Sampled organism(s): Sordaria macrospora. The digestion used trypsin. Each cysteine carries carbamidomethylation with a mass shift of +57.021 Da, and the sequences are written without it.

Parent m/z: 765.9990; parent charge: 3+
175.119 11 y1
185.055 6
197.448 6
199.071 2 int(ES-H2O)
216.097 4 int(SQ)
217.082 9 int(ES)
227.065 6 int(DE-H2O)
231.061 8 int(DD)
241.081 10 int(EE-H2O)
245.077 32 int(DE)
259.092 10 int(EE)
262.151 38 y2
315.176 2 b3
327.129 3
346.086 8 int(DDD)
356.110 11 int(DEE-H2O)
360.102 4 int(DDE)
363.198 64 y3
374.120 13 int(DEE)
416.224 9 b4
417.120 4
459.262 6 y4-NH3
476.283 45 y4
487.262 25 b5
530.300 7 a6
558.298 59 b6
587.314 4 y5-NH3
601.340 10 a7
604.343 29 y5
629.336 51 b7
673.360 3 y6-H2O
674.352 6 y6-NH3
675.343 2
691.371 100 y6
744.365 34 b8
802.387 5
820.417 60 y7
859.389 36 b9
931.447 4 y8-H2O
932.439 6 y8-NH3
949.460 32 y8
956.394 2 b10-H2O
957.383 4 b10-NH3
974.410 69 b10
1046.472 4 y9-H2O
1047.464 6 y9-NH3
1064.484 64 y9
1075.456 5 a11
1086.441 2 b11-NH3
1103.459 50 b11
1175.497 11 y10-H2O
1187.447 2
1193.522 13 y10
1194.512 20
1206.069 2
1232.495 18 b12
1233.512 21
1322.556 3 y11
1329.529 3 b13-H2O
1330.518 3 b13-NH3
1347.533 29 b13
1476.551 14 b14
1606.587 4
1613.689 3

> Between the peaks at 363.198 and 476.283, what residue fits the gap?
The gap is 113.085, which matches leucine or isoleucine (L/I), residue mass 113.084.

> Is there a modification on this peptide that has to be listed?
Nope.

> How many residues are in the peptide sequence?
Its length is 21 residues.

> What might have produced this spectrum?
{"RTGTAAADDDEEDEESQLTSR": "99%"}

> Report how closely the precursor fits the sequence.
+0.7 ppm, based on a calculated m/z of 765.9984.

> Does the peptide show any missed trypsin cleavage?
1 skipped, after R1.

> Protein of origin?
DNA replication licensing factor MCM3 (SMACR_01848, A0A8S9A313), residues 820 to 840.

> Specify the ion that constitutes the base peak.
The ion y6 accounts for m/z 691.371: the last 6 residues (SQLTSR), charge 1+.